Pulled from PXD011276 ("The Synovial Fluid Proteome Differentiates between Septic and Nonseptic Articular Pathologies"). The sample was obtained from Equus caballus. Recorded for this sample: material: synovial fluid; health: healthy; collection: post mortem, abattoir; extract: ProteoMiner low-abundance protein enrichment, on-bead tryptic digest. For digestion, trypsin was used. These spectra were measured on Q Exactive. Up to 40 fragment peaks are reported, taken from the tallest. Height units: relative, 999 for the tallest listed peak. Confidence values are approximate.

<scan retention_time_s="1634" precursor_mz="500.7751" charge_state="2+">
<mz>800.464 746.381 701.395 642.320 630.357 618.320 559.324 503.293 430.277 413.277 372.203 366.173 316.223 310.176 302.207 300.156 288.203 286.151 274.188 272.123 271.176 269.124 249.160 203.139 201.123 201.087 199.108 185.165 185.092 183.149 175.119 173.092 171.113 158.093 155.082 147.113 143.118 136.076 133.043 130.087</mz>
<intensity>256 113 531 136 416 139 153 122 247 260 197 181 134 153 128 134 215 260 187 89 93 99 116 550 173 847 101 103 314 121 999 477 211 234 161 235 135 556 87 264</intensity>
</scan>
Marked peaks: y_1 175.119 | y_2 288.203 | y_4 430.277 | y_5 559.324 | y_6 630.357 | y_7 701.395 | y_8 800.464 | b_2 201.087 | b_3 300.156 | y_1-NH3 158.093 | y_2-NH3 271.176 | a_2 173.092 | VA-CO internal 143.118 | VA internal 171.113 | AAE internal 272.123
Best candidate: AEVAAEAALR (99%)
Mods: none; Chemical formula: C42H73N13O15; Mass error: +0.7 ppm; Matched intensity: 51%; Bonds covered: 7 of 9; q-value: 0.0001; Organism: Equus caballus